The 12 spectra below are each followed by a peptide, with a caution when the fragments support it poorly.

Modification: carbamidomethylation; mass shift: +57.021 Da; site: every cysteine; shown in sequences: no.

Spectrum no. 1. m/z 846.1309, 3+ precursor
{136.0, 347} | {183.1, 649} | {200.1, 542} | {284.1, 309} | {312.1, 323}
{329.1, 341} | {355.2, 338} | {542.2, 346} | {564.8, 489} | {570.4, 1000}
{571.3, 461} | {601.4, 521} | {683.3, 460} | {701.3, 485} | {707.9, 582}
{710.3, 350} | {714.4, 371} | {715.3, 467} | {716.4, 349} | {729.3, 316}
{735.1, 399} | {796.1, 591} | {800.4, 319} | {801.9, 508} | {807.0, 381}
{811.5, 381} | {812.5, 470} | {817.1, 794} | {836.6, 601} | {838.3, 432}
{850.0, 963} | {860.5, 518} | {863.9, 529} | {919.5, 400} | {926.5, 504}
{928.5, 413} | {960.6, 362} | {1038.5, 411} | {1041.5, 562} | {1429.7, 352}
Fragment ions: 812.5 is y7, 926.5 is y8 +N, 715.3 is y13^2+, 863.9 is y16^2+ +PIS, 200.1 is b2 +AQ, 329.1 is b3 +E, 570.4 is b6 +AGI, 683.3 is b7 +L, 811.5 is b8 +Q
What it could be:
- AQEAGILQPISSSTLNNKIPAN[+0.9840]LR, 45%
- AQEAGILQPISSSTLNN[+0.9840]KIPANLR, 20%
- AQEAGILQPISSSTLNNKIPANLR[+0.9840], 5%
- anything else, 30%
Neutral mass: 2535.371 Da

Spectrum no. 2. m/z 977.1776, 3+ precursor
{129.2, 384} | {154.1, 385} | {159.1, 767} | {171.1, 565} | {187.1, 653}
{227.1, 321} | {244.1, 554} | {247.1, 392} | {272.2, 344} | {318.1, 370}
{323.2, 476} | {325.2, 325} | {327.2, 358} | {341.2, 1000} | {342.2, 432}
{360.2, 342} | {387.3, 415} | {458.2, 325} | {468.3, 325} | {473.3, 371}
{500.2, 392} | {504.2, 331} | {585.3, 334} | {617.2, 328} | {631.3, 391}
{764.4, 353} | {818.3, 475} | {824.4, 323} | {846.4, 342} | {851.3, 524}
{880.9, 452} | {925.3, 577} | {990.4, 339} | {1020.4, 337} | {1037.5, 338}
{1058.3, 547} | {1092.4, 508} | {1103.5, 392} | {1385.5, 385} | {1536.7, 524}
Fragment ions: -
What it could be: unknown
Neutral mass: 2928.511 Da

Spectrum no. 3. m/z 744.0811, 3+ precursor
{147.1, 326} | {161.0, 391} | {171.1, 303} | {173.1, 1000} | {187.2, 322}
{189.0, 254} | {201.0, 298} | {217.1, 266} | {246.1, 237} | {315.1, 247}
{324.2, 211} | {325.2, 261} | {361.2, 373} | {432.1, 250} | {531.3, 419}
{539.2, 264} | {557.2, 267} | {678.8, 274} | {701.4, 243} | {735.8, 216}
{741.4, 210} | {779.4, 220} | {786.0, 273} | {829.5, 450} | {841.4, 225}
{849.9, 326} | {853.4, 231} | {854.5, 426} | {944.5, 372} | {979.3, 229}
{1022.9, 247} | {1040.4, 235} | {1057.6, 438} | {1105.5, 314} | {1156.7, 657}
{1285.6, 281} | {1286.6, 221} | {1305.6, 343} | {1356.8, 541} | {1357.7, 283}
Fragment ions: 147.1 is y1 +K, 246.1 is y2 +V, 361.2 is y3 +D, 432.1 is y4 +A, 217.1 is y4^2+, 531.3 is y5 +V, 854.5 is y8 +PLL, 201.0 is b2 +SI, 315.1 is b3 +N, 779.4 is b7, 1305.6 is b12, 841.4 is b16-18^2+, 173.1 is a2
What it could be:
- SINSILEIINADAPLLVADVK + a sodium ion in place of a proton (+21.982 Da) (site open), 90%
Taxon: Trichodesmium erythraeum
Neutral mass: 2229.221 Da

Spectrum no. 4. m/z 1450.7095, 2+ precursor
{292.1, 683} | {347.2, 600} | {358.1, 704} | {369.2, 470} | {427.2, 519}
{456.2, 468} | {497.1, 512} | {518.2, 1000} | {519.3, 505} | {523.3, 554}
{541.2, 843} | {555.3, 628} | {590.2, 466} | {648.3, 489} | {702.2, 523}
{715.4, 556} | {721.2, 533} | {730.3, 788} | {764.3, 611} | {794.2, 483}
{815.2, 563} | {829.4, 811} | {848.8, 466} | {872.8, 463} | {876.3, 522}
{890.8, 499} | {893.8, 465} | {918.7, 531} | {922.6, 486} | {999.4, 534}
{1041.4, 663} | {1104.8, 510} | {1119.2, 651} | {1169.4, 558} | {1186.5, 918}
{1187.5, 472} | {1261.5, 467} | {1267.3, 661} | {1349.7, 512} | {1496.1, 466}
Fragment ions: 518.2 is y5, 794.2 is y7 +M[+15.9949]E, 590.2 is b5
What it could be:
- MVEETQLTVNDLIYPLFVM[+15.9949]EGEGQK at M+1, 45%
- anything else, 55%
Neutral mass: 2899.404 Da (M+1 peak)

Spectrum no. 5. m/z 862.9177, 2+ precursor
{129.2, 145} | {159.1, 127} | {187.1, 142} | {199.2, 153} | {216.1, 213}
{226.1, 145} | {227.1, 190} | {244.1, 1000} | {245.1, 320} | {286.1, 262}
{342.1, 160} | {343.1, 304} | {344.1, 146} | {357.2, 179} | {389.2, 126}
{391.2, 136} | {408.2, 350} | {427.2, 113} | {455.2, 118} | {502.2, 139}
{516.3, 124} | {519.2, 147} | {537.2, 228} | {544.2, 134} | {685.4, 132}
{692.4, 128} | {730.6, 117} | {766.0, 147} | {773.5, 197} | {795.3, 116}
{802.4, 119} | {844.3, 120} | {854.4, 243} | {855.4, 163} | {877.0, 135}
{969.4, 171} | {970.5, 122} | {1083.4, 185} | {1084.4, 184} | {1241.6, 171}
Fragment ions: 408.2 is y3 +NFK, 537.2 is y4 +E, 854.4 is y7 +GFL, 969.4 is y8 +N[+0.9840], 1083.4 is y9 +N, 244.1 is b2 +GW, 343.1 is b3 +V, 391.2 is y3-17, 519.2 is y4-18, 226.1 is b2-18, 216.1 is a2, 159.1 is imm(W), 855.4 is y7 iso1, 970.5 is y8 iso1
What it could be:
- GWVADINN[+0.9840]GFLENFK, 95%
Modified residues: deamidation on N8
Calculated mass: 1723.8206 Da
Taxon: Trichodesmium erythraeum
Neutral mass: 1723.821 Da

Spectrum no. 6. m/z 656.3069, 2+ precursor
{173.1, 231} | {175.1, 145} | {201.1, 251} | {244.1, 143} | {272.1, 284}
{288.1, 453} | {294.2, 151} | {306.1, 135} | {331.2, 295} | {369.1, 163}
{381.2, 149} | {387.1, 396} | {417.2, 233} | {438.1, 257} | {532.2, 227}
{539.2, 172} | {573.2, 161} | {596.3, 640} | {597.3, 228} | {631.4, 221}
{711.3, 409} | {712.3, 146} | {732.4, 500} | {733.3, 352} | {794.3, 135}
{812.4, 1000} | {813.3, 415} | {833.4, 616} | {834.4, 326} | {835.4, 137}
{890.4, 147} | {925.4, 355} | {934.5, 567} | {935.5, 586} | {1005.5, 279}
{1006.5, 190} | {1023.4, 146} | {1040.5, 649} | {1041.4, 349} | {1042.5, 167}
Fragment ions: 294.2 is y2 +FK, 381.2 is y3 +S, 438.1 is y4 +G, 539.2 is y5 +T, 596.3 is y6 +G, 711.3 is y7 +N[+0.9840], 812.4 is y8 +T, 925.4 is y9 +I, 1040.5 is y10 +D, 173.1 is b2 +DG, 272.1 is b3 +V, 387.1 is b4 +D, 794.3 is y8-18, 1023.4 is y10-17, 369.1 is b4-18, 244.1 is a3, 573.2 is a6, 597.3 is y6 iso1, 712.3 is y7 iso1, 813.3 is y8 iso1, 1041.4 is y10 iso1
What it could be:
- DGVDITN[+0.9840]GTGSFK, 98%
Modified residues: deamidation on N7
Calculated mass: 1310.5990 Da
Taxon: Trichodesmium erythraeum
Neutral mass: 1310.599 Da

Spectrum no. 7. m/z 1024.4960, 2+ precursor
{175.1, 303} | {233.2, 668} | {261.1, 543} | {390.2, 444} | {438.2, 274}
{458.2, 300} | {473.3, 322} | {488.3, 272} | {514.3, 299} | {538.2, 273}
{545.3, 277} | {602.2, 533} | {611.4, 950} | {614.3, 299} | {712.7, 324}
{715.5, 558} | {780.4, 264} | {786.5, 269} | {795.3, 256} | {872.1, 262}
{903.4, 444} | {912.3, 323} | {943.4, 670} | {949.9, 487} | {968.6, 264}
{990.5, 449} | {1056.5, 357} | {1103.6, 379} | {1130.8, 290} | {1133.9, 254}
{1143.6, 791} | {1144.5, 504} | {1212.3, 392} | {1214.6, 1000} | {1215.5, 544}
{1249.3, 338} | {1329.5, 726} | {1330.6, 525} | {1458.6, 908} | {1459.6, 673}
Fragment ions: 175.1 is y1 +R, 538.2 is y4 +EYA, 780.4 is y6 +LE, 943.4 is y7 +Y, 1056.5 is y8 +I, 1143.6 is y9 +S, 1214.6 is y10 +A, 1329.5 is y11 +N[+0.9840], 1458.6 is y12 +E, 261.1 is b2 +FL, 390.2 is b3 +E, 473.3 is b4-18, 233.2 is a2, 1144.5 is y9 iso1, 1215.5 is y10 iso1, 1330.6 is y11 iso1, 1459.6 is y12 iso1
What it could be:
- FLETVEN[+0.9840]ASIYLEEYAR, 95%
Modified residues: deamidation on N7
Calculated mass: 2046.9786 Da
Taxon: Trichodesmium erythraeum
Neutral mass: 2046.977 Da

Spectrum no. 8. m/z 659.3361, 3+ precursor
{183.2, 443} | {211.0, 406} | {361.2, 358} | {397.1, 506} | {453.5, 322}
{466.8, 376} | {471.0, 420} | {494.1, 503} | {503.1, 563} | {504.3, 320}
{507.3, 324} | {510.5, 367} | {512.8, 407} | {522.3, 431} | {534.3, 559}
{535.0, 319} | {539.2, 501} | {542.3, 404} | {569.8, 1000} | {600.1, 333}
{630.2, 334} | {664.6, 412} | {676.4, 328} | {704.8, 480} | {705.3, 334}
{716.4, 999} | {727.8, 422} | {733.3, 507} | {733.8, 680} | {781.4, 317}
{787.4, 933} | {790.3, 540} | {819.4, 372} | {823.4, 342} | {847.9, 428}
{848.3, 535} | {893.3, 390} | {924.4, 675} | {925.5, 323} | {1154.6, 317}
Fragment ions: 361.2 is y3 +VSR, 716.4 is y6 +LQN, 787.4 is y7 +A, 924.4 is y8 +H, 676.4 is y12^2+, 704.8 is y13^2+ +G, 733.8 is y14^2+ +G, 790.3 is y15^2+ +N, 848.3 is y16^2+ +D, 211.0 is b2 +PL, 397.1 is b4 +AD, 823.4 is b9, 183.2 is a2, 925.5 is y8 iso1
What it could be:
- PLADNGGPTQTHALQNVSR, 99%
Modified residues: none
Calculated mass: 1974.9872 Da
Taxon: Trichodesmium erythraeum
Neutral mass: 1974.986 Da

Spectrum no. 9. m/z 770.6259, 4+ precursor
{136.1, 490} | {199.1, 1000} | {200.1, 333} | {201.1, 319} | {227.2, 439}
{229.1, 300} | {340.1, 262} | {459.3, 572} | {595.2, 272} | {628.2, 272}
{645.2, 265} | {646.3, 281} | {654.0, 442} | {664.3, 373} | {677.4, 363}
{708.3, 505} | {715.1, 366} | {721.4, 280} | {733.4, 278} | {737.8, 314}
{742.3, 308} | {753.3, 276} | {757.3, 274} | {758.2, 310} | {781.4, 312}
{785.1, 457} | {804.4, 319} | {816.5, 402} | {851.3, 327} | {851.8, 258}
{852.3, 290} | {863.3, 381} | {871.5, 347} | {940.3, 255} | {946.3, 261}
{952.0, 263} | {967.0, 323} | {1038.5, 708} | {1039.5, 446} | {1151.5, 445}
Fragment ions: 459.3 is y4, 804.4 is y7 +TED, 1038.5 is y9 +SF, 1151.5 is y10 +I, 781.4 is y14^2+, 664.3 is y18^3+, 227.2 is b2 +LI, 645.2 is b11^2+, 199.1 is a2, 753.3 is y13^2+ or b20-18^3+, 136.1 is imm(Y), 1039.5 is y9 iso1
What it could be:
- LIAFYDDNHISIDGHTDISFTEDVGKR at M+1, 90%
Modified residues: none
Calculated mass: 3077.4730 Da
Taxon: Trichodesmium erythraeum
Neutral mass: 3078.474 Da (M+1 peak)

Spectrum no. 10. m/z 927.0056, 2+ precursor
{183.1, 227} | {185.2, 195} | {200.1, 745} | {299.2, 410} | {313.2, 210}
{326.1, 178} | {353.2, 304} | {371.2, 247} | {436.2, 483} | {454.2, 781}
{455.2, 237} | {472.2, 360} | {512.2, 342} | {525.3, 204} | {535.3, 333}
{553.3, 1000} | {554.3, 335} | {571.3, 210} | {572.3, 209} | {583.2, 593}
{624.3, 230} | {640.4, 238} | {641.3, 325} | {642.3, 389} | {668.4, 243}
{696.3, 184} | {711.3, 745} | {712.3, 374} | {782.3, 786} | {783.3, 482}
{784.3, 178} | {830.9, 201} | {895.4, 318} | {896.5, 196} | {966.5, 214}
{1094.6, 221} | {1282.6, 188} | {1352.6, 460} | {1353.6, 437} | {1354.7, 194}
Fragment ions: 1282.6 is y13, 371.2 is b3 +EIQ, 472.2 is b4 +T, 571.3 is b5 +V, 642.3 is b6 +A, 966.5 is b9 +KPV, 641.3 is b12^2+ +EGE, 1352.6 is b13 +A, 299.2 is y3-18, 353.2 is b3-18, 454.2 is b4-18, 553.3 is b5-18, 624.3 is b6-18, 554.3 is b5-18 iso1, 1353.6 is b13 iso1
What it could be:
- EIQTVAKPVEGEAIAQVA, 90%
Modified residues: none
Calculated mass: 1851.9942 Da
Taxon: Trichodesmium erythraeum
Neutral mass: 1851.997 Da

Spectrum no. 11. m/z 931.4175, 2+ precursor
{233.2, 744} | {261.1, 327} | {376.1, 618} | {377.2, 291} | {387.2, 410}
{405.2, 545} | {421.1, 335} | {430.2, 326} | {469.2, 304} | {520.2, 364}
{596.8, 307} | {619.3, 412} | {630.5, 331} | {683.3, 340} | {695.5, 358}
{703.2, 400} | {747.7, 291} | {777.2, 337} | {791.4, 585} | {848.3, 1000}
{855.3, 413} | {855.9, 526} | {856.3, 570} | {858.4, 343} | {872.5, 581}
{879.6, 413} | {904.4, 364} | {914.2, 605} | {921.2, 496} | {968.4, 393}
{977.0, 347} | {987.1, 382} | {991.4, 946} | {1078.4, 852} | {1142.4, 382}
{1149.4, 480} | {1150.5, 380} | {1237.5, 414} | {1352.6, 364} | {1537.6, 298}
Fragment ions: 469.2 is y3 +FM[+15.9949]R, 683.3 is y5 +VD, 855.3 is y7 +GD, 968.4 is y8 +L, 1142.4 is y10 +SS, 261.1 is b2 +FL, 376.1 is b3 +D, 233.2 is a2
What it could be:
- FLDADSASSLGDVDFM[+15.9949]R, 90%
Modified residues: oxidation on M16
Calculated mass: 1860.8200 Da
Taxon: Trichodesmium erythraeum
Neutral mass: 1860.820 Da

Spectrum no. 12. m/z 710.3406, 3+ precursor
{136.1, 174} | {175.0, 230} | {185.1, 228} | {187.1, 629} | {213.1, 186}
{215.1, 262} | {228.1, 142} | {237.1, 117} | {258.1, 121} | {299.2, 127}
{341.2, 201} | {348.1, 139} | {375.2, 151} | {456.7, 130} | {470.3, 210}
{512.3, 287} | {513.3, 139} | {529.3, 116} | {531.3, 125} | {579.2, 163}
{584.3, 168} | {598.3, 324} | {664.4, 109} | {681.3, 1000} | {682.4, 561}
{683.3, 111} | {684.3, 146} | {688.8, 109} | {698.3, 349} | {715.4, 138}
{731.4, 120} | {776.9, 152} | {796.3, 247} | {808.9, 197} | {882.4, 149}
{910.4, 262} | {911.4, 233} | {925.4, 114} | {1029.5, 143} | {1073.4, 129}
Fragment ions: 175.0 is y1 +R, 584.3 is y4 +FFD, 681.3 is y5 +P, 341.2 is y5^2+, 796.3 is y6 +D, 925.4 is y7 +E, 213.1 is b2 +LV, 470.3 is b4 +TR, 910.4 is b8, 529.3 is b9^2+ +F, 715.4 is y11-18^2+, 185.1 is a2, 664.4 is b6-18 or y5-17
What it could be:
- LVTRPN[+0.9840]NNFFEDPFFDR, 50%
- LVTRPNNN[+0.9840]FFEDPFFDR, 25%
- LVTRPNN[+0.9840]NFFEDPFFDR, 20%
Taxon: Trichodesmium erythraeum
Neutral mass: 2128.000 Da

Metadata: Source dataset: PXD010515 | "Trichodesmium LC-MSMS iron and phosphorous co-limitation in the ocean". The sample was prepared from Trichodesmium erythraeum IMS101. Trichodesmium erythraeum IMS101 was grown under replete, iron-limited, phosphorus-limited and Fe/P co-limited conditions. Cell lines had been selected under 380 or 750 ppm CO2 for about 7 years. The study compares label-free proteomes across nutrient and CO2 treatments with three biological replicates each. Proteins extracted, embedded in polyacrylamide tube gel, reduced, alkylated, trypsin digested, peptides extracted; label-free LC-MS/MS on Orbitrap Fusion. The sample: strain: IMS101. Proteins were subjected to digestion with trypsin. The instrument in this experiment was Orbitrap Fusion. Fragment m/z values are accurate only to about 0.5.